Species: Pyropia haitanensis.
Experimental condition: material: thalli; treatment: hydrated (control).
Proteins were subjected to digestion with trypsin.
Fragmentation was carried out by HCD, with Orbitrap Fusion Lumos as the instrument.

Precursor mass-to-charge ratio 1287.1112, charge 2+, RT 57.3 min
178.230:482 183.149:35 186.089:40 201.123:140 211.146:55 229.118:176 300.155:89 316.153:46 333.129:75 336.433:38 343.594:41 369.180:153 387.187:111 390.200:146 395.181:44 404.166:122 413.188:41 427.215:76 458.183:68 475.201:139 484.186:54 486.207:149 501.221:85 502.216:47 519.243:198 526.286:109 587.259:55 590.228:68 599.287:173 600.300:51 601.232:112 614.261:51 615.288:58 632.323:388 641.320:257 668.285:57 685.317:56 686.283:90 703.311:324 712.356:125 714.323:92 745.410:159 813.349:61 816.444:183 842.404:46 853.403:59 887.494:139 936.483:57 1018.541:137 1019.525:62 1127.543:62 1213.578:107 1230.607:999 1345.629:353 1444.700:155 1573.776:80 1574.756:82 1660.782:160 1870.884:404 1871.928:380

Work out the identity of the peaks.
390.200: y3
519.243: y4
632.323: y5
745.410: y6
816.444: y7
887.494: y8
1018.541: y9
1230.607: y11
1345.629: y12
1444.700: y13
1660.782: y15
1870.884: y17
229.118: b2
300.155: b3
387.187: b4
703.311: b7
502.216: y4-NH3
615.288: y5-NH3
1213.578: y11-NH3
369.180: b4-H2O
614.261: b6-H2O
686.283: b7-NH3
201.123: a2
183.149: int PL-CO
186.089: int NA
211.146: int PL
316.153: int SEV
526.286: int PLSEV
599.287: int PDMAAI

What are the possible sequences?
DIASMNAPLSEVDPDMAAIIENEK
Estimated confidence: 99%

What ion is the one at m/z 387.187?
Ion: b4. m/z: 387.187. Corresponds to the first 4 residues (DIAS), charge 1+.

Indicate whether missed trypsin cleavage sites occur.
Zero missed sites.